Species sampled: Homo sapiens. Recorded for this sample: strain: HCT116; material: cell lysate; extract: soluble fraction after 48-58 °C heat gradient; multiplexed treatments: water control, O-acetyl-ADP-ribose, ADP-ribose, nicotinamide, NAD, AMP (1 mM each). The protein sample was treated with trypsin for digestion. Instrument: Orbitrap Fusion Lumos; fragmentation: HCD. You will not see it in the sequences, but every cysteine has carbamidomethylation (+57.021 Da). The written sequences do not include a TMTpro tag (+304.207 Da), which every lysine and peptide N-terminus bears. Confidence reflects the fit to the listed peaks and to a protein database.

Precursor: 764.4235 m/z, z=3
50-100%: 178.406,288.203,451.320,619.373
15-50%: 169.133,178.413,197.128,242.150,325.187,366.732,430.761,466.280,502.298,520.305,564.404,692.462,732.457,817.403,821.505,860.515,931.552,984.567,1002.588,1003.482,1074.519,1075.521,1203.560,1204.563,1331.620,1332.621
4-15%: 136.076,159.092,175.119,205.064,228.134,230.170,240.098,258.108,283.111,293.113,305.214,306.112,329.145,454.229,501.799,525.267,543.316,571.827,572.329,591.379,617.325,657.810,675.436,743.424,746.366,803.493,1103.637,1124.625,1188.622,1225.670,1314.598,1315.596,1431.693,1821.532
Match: SGAVLQAATGM(+15.99)YEQLK
Conf.: 0.99
Other possibilities: n/a
Modifications: oxidation on M11 | Chemical formula: C88[13C]14H169N21[15N]4O31S | Calculated monoisotopic mass: 2290.2488 Da | Precursor mass error: -0.1 ppm | Backbone bonds with an ion: 12 of 15 | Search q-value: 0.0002 | From protein: 26S proteasome non-ATPase regulatory subunit 8 (PSMD8, P48556) | Residues: 84-99 | Cleavage: one end was not made by the enzyme | Residues the ladder does not order: S1-A3, G10-M11
Peaks accounted for: 451.32: y1+, 564.40: y2+, 692.46: y3+, 821.51: y4+, 984.57: y5+, 1188.62: y7+, 520.31: b3+, 619.37: b4+, 732.46: b5+, 860.52: b6+, 931.55: b7+, 1002.59: b8+, 1103.64: b9+, 675.44: y3-NH3+, 803.49: y4-H2O+, 1124.63: y7-CH4SO+, 1225.67: y8-CH4SO+, 502.30: b3-H2O+, 591.38: a4+, 228.13: GAV internal, 306.11: TGM(+15.99) internal, 136.08: immonium Y, 305.21: cleaved tag